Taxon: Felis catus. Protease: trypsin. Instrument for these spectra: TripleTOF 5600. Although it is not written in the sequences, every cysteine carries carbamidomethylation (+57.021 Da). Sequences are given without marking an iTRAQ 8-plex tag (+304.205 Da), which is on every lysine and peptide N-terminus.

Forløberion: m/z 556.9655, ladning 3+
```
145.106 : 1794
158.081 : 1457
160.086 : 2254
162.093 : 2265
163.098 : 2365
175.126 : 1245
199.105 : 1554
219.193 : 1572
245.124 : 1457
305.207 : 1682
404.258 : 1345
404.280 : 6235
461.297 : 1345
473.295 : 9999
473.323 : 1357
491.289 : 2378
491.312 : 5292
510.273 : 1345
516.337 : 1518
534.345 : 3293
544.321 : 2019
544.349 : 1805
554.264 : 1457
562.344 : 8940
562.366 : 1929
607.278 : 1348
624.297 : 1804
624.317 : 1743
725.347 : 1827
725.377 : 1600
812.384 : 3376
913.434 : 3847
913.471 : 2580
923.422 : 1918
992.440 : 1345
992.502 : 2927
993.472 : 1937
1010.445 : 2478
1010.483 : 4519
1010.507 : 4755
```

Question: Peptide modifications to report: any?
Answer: No, there is none to report.

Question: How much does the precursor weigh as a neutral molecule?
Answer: Neutral mass: 1667.875 Da; formula: (m/z − 1.00728) × 3.

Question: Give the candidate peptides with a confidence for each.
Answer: VSAPPTSTNTFSR [99%]

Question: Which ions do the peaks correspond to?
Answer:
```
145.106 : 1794 unassigned
158.081 : 1457 unassigned
160.086 : 2254 unassigned
162.093 : 2265 unassigned
163.098 : 2365 unassigned
175.126 : 1245 unassigned
199.105 : 1554 unassigned
219.193 : 1572 unassigned
245.124 : 1457 y2-NH3
305.207 : 1682 unassigned
404.258 : 1345 unassigned
404.280 : 6235 b1
461.297 : 1345 unassigned
473.295 : 9999 b2-H2O
473.323 : 1357 unassigned
491.289 : 2378 unassigned
491.312 : 5292 b2
510.273 : 1345 y4
516.337 : 1518 unassigned
534.345 : 3293 a3
544.321 : 2019 unassigned
544.349 : 1805 b3-H2O
554.264 : 1457 unassigned
562.344 : 8940 b3
562.366 : 1929 unassigned
607.278 : 1348 y5-NH3
624.297 : 1804 y12-H2O^2
624.317 : 1743 y5
725.347 : 1827 y6
725.377 : 1600 unassigned
812.384 : 3376 y7
913.434 : 3847 y8
913.471 : 2580 unassigned
923.422 : 1918 unassigned
992.440 : 1345 unassigned
992.502 : 2927 unassigned
993.472 : 1937 y9-NH3
1010.445 : 2478 unassigned
1010.483 : 4519 y9
1010.507 : 4755 unassigned
```